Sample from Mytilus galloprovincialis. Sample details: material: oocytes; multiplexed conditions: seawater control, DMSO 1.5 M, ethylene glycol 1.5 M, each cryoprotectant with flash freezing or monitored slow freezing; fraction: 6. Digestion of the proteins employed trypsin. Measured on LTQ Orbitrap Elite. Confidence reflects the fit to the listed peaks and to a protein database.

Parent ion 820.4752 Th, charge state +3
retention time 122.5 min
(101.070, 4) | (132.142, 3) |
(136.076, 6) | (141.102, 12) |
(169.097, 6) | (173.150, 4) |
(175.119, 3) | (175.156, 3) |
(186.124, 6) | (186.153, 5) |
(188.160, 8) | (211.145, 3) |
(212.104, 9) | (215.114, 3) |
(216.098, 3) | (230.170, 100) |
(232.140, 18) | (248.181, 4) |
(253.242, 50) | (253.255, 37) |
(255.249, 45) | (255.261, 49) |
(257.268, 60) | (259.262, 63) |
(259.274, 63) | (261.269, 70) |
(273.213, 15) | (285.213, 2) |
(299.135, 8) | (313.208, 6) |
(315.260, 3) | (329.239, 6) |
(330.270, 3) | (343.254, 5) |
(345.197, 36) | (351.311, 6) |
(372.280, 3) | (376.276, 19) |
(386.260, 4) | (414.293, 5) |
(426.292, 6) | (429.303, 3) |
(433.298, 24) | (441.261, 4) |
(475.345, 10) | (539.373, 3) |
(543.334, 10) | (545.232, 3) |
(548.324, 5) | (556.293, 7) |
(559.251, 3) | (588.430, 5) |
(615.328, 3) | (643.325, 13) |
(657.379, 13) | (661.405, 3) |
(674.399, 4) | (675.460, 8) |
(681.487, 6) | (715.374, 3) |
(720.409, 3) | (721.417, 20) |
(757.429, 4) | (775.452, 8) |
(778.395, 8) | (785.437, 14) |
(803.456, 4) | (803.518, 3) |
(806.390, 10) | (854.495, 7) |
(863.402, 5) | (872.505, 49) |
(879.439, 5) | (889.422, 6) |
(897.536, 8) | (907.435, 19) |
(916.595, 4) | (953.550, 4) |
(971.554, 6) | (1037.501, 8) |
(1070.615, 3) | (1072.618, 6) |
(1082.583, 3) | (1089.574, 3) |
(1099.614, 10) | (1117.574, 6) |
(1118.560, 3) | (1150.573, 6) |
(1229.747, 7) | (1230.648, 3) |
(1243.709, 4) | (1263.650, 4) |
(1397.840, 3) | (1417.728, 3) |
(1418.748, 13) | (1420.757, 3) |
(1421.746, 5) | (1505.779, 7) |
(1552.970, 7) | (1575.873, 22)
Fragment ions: 376.276 = y1 +K[TMT6plex] | 433.298 = y2 +G | 548.324 = y3 +D | 661.405 = y4 +L | 775.452 = y6 +GG | 872.505 = y7 +P | 1552.970 = y11 | 345.197 = b1 +[TMT6plex]-D | 556.293 = b3 +PN | 643.325 = b4 +S | 806.390 = b5 +Y | 907.435 = b6 +T | 1117.574 = b8 +PL | 1230.648 = b9 +I | 854.495 = y7-H2O | 889.422 = b6-H2O | 615.328 = a4 | 778.395 = a5 | 879.439 = a6 | 1089.574 = a8 | 136.076 = imm(Y) | 230.170 = tag ion
Peptide candidates:
1. [TMT6plex]-DPNSYTPLIK[TMT6plex]PGGLDGK[TMT6plex] - very high
Modifications: a TMT 6/10/11-plex tag on the N-terminus, a TMT 6/10/11-plex tag on K10 and a TMT 6/10/11-plex tag on K17
Formula: C103[13C]12H186N23[15N]3O32
Precursor mass error: -0.1 ppm
Protein match: Pyridine nucleotide-disulfide oxidoreductase domain-containing protein 2 (MGAL_10B050469, A0A8B6HIQ6)
Position in protein: 119-135
Precursor neutral mass: 2458.404 Da